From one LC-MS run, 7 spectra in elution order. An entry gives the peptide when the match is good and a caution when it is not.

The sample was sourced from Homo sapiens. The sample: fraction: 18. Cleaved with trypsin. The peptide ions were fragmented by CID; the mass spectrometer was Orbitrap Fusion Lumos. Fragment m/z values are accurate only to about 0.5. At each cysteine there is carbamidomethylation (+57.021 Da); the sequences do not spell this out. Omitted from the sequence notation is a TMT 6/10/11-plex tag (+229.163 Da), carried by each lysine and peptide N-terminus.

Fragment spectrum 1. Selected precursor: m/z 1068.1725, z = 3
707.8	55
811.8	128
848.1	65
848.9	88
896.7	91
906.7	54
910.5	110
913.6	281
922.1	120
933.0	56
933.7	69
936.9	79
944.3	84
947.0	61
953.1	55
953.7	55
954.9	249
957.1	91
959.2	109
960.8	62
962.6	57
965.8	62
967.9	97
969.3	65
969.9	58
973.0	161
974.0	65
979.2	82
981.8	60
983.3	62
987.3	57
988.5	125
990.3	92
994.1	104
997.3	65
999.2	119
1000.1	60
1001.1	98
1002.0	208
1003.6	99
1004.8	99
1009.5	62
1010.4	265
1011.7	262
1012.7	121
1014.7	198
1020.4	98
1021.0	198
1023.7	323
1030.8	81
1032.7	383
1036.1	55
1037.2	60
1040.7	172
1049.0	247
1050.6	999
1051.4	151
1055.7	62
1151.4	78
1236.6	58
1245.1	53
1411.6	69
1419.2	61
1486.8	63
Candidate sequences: unassigned

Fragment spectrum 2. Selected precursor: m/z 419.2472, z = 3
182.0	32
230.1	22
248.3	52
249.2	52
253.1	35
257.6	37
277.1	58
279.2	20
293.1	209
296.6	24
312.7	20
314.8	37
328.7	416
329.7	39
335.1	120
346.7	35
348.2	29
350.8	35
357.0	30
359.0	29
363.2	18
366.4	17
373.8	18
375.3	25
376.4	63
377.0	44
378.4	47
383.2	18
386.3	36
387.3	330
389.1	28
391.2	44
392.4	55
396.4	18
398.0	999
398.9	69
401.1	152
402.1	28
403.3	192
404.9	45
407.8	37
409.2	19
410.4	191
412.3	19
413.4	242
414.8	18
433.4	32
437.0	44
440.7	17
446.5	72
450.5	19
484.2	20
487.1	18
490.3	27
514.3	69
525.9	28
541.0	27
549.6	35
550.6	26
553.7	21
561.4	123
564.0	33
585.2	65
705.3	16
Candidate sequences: no confident match

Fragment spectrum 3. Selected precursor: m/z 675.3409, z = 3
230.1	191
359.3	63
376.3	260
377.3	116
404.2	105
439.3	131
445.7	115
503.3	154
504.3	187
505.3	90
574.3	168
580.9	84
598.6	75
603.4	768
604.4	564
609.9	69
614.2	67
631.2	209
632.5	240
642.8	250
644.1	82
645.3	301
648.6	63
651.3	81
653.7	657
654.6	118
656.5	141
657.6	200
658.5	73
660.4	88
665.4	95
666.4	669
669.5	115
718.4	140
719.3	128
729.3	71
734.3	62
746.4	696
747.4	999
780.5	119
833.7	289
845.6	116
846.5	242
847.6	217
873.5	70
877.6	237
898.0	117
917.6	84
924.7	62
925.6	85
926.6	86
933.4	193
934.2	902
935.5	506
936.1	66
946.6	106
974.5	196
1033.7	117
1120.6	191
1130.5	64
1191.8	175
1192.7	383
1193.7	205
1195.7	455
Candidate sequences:
1. ESQCRPCPPGSYK	80%
Assigned peaks: y1 (376.3) | y5 (780.5) | y6 (877.6) | y6^2 (439.3) | y12^2 (833.7) | b4 (734.3) | b5^2 (445.7) | y4-H2O (665.4) | b5-NH3 (873.5) | b7-NH3 (1130.5) | b3 or b7^2 (574.3) | prec-H2O^3 (669.5)

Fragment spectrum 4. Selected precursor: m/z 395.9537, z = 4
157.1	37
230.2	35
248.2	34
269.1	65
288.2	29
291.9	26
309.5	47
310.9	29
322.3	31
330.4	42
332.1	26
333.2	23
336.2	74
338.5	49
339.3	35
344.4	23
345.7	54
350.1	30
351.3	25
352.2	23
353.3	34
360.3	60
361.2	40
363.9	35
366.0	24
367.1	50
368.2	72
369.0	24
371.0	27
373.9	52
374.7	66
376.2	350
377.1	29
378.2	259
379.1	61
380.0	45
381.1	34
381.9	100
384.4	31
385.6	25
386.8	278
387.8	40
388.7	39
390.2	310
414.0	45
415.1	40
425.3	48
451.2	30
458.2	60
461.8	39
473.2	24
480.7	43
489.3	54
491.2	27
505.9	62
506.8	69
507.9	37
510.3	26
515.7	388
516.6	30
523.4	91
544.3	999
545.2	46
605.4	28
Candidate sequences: not identified

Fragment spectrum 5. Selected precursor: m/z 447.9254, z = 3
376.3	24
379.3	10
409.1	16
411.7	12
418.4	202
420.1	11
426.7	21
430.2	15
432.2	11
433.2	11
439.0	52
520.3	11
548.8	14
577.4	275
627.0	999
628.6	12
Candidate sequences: no peptide assigned

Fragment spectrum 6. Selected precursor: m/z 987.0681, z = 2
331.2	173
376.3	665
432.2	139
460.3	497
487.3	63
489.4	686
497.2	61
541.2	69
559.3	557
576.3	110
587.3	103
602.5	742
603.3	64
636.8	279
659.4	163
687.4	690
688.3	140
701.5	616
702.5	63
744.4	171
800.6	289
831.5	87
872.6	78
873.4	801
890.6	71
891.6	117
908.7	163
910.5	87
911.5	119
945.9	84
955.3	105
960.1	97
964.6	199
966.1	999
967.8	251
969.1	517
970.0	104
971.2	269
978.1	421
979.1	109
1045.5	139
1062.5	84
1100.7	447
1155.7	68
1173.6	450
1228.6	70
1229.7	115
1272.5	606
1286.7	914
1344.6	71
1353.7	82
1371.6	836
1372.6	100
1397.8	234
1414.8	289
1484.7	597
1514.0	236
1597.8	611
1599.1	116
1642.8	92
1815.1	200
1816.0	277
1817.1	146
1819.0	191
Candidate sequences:
1. TEVQGEDGQVVLIK	99%
Molecular formula: C81[13C]8H151N19[15N]2O28
Error: -1.5 ppm
Organism: Homo sapiens
Assigned peaks: y1 (376.3) | y2 (489.4) | y3 (602.5) | y4 (701.5) | y5 (800.6) | y8 (1100.7) | y9 (1229.7) | y10 (1286.7) | y11 (1414.8) | y12 (1514.0) | y13 (1642.8) | b1 (331.2) | b2 (460.3) | b3 (559.3) | b4 (687.4) | b5 (744.4) | b6 (873.4) | b8 (1045.5) | b9 (1173.6) | b10 (1272.5) | b11 (1371.6) | b12 (1484.7) | b13 (1597.8) | y11-NH3 (1397.8) | b3-H2O (541.2) | b9-H2O (1155.7) | b11-H2O (1353.7) | a2 (432.2) | a4 (659.4) | prec-H2O^2 (978.1) | b4 M+1 (688.3) | y4 M+1 (702.5) | b11 M+1 (1372.6)

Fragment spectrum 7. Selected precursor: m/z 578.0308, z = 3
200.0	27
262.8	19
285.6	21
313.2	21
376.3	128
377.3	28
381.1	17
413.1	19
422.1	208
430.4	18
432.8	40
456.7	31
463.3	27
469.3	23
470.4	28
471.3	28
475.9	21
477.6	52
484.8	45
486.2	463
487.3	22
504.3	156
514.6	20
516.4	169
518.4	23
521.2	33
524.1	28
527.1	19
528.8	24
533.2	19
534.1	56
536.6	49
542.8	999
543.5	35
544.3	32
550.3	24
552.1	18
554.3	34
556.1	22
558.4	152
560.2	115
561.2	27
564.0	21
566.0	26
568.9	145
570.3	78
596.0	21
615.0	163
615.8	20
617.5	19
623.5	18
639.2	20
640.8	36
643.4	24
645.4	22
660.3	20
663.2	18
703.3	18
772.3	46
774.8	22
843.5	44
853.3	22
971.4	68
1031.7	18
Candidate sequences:
1. VLAQIVDFLQK	65%
Assigned peaks: y1 (376.3) | y2 (504.3) | b7^2 (484.8) | b8^2 (558.4) | b9^2 (615.0) | y2-H2O (486.2) | y1 M+1 (377.3)